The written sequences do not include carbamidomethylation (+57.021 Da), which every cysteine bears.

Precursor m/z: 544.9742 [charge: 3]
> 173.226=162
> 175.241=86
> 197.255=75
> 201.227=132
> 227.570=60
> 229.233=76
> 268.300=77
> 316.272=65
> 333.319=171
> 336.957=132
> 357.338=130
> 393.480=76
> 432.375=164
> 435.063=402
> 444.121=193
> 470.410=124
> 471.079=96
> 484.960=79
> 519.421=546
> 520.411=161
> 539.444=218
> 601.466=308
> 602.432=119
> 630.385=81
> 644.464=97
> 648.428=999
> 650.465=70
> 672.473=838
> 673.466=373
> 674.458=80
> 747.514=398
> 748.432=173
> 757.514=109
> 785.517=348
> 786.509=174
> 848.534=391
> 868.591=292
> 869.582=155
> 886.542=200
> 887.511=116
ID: RSLPFALTVESVSAR (low)
Observed mass: 1631.901 Da
Identified fragments: no ion series assigned

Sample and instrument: Conditions of this sample: run type: standard. Frag. method: HCD. These are synthetic peptides, not a digest.